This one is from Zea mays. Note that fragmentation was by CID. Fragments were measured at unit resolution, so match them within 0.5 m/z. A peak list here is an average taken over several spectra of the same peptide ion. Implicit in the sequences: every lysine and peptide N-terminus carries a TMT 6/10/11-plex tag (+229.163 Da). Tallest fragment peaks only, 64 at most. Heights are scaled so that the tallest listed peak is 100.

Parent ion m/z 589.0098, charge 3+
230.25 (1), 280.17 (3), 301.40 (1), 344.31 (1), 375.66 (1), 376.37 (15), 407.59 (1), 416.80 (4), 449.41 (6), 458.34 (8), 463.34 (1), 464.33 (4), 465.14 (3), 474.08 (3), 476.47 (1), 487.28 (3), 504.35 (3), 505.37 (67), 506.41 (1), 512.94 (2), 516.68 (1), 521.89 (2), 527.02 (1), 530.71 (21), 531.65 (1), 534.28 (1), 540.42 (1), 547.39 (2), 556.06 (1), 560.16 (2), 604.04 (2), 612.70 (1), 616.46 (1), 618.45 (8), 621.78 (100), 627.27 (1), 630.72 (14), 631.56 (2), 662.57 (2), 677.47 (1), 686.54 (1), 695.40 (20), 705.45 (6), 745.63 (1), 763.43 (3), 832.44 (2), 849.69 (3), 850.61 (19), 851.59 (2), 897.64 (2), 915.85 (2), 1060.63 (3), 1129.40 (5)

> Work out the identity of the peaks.
y1: 376.37
y2: 505.37
y3: 618.45
y4: 705.45
y6^2: 458.34
b2: 464.33
b5: 763.43
b6: 850.61
b8: 1060.63
b8^2: 530.71
b10^2: 630.72
b11^2: 695.40
y2-H2O: 487.28
y6-H2O^2: 449.41
b6-H2O: 832.44
b6-H2O^2: 416.80
b8-H2O^2: 521.89
b10-H2O^2: 621.78
y2 M+1: 506.41
b6 M+1: 851.59

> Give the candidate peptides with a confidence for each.
YAPTTSPLSIEK
Estimated probability: 99%
Could also be: n/a

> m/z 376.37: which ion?
The signal at m/z 376.37 corresponds to y1, namely the last residue (K), charge 1+.

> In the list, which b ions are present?
b2, b5, b6, b8, b10 and b11.